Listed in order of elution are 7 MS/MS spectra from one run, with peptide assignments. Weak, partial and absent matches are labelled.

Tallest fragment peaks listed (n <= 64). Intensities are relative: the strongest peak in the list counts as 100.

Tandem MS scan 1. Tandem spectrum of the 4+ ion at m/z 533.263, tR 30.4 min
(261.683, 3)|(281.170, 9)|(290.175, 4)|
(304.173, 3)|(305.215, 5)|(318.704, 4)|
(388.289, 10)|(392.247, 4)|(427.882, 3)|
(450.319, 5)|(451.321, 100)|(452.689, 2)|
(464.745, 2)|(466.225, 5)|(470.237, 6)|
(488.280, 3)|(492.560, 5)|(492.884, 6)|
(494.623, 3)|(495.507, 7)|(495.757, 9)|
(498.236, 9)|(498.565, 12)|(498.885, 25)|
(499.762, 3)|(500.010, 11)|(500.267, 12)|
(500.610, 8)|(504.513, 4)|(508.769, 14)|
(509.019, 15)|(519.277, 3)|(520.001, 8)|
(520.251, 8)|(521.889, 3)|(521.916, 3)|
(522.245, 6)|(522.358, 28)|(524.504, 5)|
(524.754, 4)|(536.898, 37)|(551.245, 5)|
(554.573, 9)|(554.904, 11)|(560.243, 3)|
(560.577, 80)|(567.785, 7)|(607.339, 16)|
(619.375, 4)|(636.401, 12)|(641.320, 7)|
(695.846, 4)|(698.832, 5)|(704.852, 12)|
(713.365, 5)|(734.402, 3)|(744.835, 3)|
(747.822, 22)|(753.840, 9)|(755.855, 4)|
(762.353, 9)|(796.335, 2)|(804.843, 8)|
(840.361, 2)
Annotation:
y1 +K(tmtpro) 451.321
y2 +A 522.358
y2²⁺ 261.683
y3 +N 636.401
y3²⁺ 318.704
y10²⁺ 762.353
b1 +(tmtpro)-S 392.247
b3 +NT 607.339
b6²⁺ +PSH 464.745
b10²⁺ 747.822
b10³⁺ 498.885
b11²⁺ +N 804.843
b11³⁺ 536.898
b12²⁺ +A 840.361
b12³⁺ 560.577
y3-NH3 619.375
y4-NH3 734.402
y10-H3PO4²⁺ 713.365
y10-NH3²⁺ 753.840
b2-H2O 488.280
b8-H3PO4²⁺ 567.785
b9-H3PO4²⁺ 641.320
b10-H3PO4²⁺ 698.832
b11-H3PO4²⁺ 755.855
b11-NH3²⁺ 796.335
parent-H3PO4⁴⁺ 508.769
intact tag 305.215
parent-H3PO4⁴⁺ iso1 509.019
Sequence: (tmtpro)-SNTPSHHS(ph)FDNAK(tmtpro)
Conf.: medium
Also possible: (tmtpro)-SNTPS(ph)HHSFDNAK(tmtpro), very low
The doubt is over which residue is modified.

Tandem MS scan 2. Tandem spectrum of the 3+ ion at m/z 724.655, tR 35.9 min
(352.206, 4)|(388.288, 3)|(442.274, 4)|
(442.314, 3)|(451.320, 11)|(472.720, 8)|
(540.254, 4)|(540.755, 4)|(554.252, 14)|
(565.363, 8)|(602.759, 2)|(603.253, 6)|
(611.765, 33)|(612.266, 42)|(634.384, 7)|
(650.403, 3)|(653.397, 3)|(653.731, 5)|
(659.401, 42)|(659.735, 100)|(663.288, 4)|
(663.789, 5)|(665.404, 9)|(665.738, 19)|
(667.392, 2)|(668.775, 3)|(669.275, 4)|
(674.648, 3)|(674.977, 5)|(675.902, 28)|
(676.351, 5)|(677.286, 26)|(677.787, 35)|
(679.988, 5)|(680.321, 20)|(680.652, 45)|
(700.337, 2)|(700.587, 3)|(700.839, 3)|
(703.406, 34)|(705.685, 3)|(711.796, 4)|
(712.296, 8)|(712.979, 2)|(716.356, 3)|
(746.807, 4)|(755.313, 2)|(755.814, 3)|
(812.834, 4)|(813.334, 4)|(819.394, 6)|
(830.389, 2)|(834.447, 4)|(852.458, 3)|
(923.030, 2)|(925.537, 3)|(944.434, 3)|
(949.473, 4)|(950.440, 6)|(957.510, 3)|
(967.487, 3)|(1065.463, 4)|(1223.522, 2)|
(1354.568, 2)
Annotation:
y1 +K(tmtpro) 451.320
y2 +N 565.363
y4 +SS(ph) 819.394
y5 +M 950.440
y6 +D 1065.463
b1 +(tmtpro)-H 442.274
b4 +C(cam)NN 830.389
b5 +N 944.434
b5²⁺ 472.720
b6²⁺ +Y 554.252
b7²⁺ +D 611.765
b8²⁺ +M 677.286
y3-H3PO4 634.384
y5-H3PO4 852.458
y6-H3PO4 967.487
b7-H2O²⁺ 602.759
b7-NH3²⁺ 603.253
b8-NH3²⁺ 668.775
b9-H2O²⁺ 711.796
b10-H3PO4²⁺ 755.313
b7²⁺ iso1 612.266
b8-NH3²⁺ iso1 669.275
b8²⁺ iso1 677.787
b9-H2O²⁺ iso1 712.296
b10-H3PO4²⁺ iso1 755.814
Sequence: (tmtpro)-HC(cam)NNNYDMSS(ph)NK(tmtpro)
Conf.: low
Also possible: (tmtpro)-HC(cam)NNNYDMS(ph)SNK(tmtpro), low
The doubt is over which residue is modified.

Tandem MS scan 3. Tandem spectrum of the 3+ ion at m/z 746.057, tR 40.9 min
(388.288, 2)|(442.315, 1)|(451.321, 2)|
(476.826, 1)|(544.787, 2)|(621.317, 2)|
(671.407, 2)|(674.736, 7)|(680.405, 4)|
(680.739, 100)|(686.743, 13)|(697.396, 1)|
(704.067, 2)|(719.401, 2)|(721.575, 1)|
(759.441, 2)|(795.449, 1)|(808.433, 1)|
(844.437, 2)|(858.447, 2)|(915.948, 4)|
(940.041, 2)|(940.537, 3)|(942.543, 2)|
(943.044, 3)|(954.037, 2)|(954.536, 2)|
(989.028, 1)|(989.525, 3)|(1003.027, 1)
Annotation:
y1 +K(tmtpro) 451.321
y2²⁺ +K(tmtpro) 442.315
y7²⁺ 808.433
b3 +(tmtpro)-SND 621.317
y3-H3PO4²⁺ 476.826
y7-H3PO4²⁺ 759.441
b7-H3PO4²⁺ 544.787
b9-H3PO4²⁺ 844.437
Sequence: (tmtpro)-SNDRLS(ph)ES(ph)K(tmtpro)K(tmtpro)
Conf.: fairly high
Also possible: none found

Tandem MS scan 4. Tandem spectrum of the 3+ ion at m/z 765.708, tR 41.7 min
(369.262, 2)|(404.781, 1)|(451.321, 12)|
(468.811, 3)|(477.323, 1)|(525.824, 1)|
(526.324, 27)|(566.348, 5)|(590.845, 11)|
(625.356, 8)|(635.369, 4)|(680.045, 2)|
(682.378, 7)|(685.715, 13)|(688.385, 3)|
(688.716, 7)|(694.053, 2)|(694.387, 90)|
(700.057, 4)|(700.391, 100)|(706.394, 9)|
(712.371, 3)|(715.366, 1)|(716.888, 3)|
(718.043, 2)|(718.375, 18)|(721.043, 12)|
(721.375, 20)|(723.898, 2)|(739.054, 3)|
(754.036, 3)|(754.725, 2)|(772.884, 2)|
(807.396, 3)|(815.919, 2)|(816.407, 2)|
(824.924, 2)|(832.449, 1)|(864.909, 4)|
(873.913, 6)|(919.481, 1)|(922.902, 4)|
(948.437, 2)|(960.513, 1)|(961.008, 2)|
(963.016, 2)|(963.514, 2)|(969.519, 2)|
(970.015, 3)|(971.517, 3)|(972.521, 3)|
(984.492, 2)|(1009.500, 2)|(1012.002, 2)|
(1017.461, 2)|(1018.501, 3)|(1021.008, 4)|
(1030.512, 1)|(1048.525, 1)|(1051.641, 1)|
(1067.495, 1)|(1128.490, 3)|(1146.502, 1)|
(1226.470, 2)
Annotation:
y1 +K(tmtpro) 451.321
y2 +D 566.348
y5 +NTS(ph) 948.437
b1²⁺ +(tmtpro)-K(tmtpro) 369.262
b2²⁺ +A 404.781
b3²⁺ +Q 468.811
b4 +D 1051.641
b4²⁺ 526.324
b5²⁺ +E 590.845
b10²⁺ 922.902
y3-H3PO4 635.369
y6-H3PO4 1017.461
y7-H3PO4 1146.502
y7-H2O 1226.470
b6-H3PO4²⁺ 625.356
b7-H3PO4²⁺ 682.378
b8-H2O²⁺ 772.884
b9-H3PO4²⁺ 816.407
b10-H3PO4²⁺ 873.913
Sequence: (tmtpro)-K(tmtpro)AQDES(ph)NTS(ph)DK(tmtpro)
Conf.: low
Also possible: (tmtpro)-K(tmtpro)AQDES(ph)NT(ph)SDK(tmtpro), low
The doubt is over which residue is modified.

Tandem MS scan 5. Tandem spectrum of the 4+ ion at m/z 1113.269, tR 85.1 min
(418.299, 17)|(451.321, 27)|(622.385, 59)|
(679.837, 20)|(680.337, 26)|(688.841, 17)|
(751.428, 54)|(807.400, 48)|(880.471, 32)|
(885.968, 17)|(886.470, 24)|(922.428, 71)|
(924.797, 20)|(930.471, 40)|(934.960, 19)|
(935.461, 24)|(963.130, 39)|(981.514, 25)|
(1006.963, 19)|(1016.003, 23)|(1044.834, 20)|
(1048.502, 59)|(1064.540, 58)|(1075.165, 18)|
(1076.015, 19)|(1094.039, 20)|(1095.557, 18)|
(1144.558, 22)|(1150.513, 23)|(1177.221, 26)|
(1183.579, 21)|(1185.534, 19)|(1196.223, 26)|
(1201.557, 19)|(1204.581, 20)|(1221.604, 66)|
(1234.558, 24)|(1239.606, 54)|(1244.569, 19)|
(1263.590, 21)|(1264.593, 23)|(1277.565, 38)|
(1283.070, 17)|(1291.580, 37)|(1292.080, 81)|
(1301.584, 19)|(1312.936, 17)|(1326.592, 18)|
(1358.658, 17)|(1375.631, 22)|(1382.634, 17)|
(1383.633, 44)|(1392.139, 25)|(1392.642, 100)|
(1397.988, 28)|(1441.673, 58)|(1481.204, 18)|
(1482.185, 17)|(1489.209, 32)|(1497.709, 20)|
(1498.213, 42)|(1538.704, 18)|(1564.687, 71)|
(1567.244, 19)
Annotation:
y1 +K(tmtpro) 451.321
y3 +GN 622.385
y4 +E 751.428
y5 +E 880.471
y6 +T 981.514
y7 +N 1095.557
y14²⁺ 934.960
b1 +(tmtpro)-I 418.299
b4 +NC(cam)D 807.400
b5 +D 922.428
b7 +NN 1150.513
b8 +L 1263.590
b9 +E 1392.642
b11 +GD 1564.687
b20²⁺ 1291.580
b24²⁺ 1497.709
y9-H3PO4 1221.604
y10-H3PO4 1358.658
y10-H3PO4²⁺ 679.837
y14-H3PO4²⁺ 885.968
b20-NH3²⁺ 1283.070
b21-NH3²⁺ 1326.592
b22-H2O²⁺ 1382.634
b24-NH3²⁺ 1489.209
y10-H3PO4²⁺ iso1 680.337
y14-H3PO4²⁺ iso1 886.470
y14²⁺ iso1 935.461
b8 iso1 1264.593
b20²⁺ iso1 1292.080
b24²⁺ iso1 1498.213
Sequence: (tmtpro)-INC(cam)DDNNLEGDSFNVANRNDSIVLHGS(ph)NTEEGNK(tmtpro)
Conf.: fairly high
Also possible: none found

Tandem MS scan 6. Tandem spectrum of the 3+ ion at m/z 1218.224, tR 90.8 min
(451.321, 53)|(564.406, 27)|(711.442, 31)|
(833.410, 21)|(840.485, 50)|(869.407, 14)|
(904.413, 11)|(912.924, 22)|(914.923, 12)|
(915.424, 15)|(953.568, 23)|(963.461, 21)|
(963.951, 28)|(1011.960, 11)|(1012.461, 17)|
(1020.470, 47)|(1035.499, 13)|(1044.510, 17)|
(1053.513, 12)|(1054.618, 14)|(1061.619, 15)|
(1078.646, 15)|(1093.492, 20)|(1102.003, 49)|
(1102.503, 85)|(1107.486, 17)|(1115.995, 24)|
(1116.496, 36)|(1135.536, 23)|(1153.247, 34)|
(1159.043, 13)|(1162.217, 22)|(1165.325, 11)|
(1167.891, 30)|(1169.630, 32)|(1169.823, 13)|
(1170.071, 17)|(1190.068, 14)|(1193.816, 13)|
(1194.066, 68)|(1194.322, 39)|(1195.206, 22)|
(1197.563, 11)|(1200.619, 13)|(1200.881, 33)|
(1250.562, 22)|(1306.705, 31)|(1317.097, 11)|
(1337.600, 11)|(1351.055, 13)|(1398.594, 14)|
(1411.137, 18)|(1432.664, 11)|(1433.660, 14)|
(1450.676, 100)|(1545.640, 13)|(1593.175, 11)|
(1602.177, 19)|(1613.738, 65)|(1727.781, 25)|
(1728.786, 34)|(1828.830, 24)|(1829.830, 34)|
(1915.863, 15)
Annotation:
y1 +K(tmtpro) 451.321
y2 +L 564.406
y3 +M(ox) 711.442
y4 +E 840.485
y5 +L 953.568
y6 +T 1054.618
y12²⁺ 869.407
y13²⁺ +S 912.924
y15²⁺ +NT 1020.470
y16²⁺ +Y 1102.003
b5 833.410
b8 +STN 1135.536
b9 +D 1250.562
b10 +S 1337.600
b11 +I 1450.676
b12 +Y 1613.738
b13 +N 1727.781
b14 +T 1828.830
b15 +S 1915.863
y13-NH3²⁺ 904.413
y15-NH3²⁺ 1011.960
y16-NH3²⁺ 1093.492
b11-H2O 1432.664
b11-NH3 1433.660
y15-NH3²⁺ iso1 1012.461
y16²⁺ iso1 1102.503
b13 iso1 1728.786
b14 iso1 1829.830
Sequence: (tmtpro)-GNQNDSTNDSIYNTSSNNSS(ph)NTLEM(ox)LK(tmtpro)
Conf.: low
Also possible: (tmtpro)-GNQNDSTNDSIYNTSSNNS(ph)SNTLEM(ox)LK(tmtpro), very low; (tmtpro)-GNQNDSTNDSIYNTSS(ph)NNSSNTLEM(ox)LK(tmtpro), very low
The doubt is over which residue is modified.

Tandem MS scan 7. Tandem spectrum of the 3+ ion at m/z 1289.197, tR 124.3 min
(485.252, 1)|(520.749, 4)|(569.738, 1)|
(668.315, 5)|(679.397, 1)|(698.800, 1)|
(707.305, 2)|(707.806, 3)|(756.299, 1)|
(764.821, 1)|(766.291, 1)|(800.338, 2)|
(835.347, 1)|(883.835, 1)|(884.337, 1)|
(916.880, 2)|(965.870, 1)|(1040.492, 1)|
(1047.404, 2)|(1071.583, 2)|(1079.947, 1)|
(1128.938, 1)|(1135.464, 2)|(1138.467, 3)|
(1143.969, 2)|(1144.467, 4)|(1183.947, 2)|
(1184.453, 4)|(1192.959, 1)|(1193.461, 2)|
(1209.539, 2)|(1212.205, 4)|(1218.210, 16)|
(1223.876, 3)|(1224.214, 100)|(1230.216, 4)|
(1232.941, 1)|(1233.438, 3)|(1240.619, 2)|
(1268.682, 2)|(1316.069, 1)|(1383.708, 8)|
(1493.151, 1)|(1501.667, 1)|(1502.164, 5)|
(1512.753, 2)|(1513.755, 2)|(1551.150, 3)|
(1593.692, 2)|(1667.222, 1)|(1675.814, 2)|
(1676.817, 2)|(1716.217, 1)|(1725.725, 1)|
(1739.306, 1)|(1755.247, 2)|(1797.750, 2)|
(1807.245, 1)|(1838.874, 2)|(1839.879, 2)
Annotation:
y3 +FYR 485.252
y5 +NS(ph) 766.291
y8 +TRD 1138.467
y8²⁺ 569.738
y11²⁺ +EED 756.299
b4 679.397
b9 1268.682
b10 +D 1383.708
b11 +E 1512.753
b12 +Y 1675.814
b13 +Y 1838.874
y5-H3PO4 668.315
y8-H3PO4 1040.492
y8-H3PO4²⁺ 520.749
y11-H3PO4²⁺ 707.305
y12-H3PO4²⁺ 764.821
y13-H3PO4²⁺ 800.338
y14-H3PO4²⁺ 883.835
y18-H3PO4²⁺ 1192.959
y18-H2O²⁺ 1232.941
y18-NH3²⁺ 1233.438
b23-H3PO4²⁺ 1501.667
y11-H3PO4²⁺ iso1 707.806
y14-H3PO4²⁺ iso1 884.337
y18-H3PO4²⁺ iso1 1193.461
b11 iso1 1513.755
b12 iso1 1676.817
b13 iso1 1839.879
Sequence: (tmtpro)-SLSSTFNNIDEYYYS(ph)ADEEDTRDNS(ph)FYR
Conf.: fairly high
Also possible: none found

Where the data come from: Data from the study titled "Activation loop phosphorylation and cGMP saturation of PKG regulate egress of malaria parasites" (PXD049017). The sample under study is from Plasmodium falciparum 3D7. Sample details: strain: 3D7; material: schizonts; treatment: compound 2 for 2 h then washout for 15 min; extract: phosphopeptides (SMOAC TiO2 and Fe-NTA), high pH reversed-phase fraction; tmt mix: PKG-GFP control, pkg T695A and pkg T695E lines (rapamycin treated), 3 biological x 2 technical replicates; fraction: 4. The digestion used trypsin. Run on Orbitrap Eclipse, fragmented with CID.